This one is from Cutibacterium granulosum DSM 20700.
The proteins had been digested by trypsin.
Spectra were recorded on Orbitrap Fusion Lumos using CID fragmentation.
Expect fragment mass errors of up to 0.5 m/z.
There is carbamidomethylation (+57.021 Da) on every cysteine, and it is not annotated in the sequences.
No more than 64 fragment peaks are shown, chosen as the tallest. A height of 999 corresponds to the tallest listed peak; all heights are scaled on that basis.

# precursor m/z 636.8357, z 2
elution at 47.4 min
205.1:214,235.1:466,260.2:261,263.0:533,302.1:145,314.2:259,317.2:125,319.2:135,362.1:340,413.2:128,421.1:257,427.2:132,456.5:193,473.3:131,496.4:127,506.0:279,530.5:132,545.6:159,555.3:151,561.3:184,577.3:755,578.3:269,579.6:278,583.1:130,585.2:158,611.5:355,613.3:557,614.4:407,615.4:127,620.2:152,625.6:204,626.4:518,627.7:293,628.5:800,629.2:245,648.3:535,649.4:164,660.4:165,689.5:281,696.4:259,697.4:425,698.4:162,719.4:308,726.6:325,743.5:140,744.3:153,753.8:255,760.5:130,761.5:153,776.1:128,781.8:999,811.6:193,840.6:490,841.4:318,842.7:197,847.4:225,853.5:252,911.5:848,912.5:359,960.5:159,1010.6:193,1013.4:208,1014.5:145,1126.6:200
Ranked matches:
1. DFVANISHELK (near certain)
Molecular formula: C57H89N15O18; Calculated mass: 1271.6510 Da; Intensity explained: 32%; Protein: Sensor-like histidine kinase SenX3 (H641_04638, U1GFL4); Species: Cutibacterium granulosum; Order not fixed by the main ion series: N5-I6, S7-E9
Fragment annotation: a2 235.1, y2 260.2, b2 263.0, b3 362.1, y8^2 456.5, y9^2 506.0, y10^2 579.6, y5 613.3, prec-18^2 627.7, b6 660.4, y7 840.6, y8 911.5, y8 M+1 912.5, y9 1010.6, b9 1013.4, b9 M+1 1014.5, b10 1126.6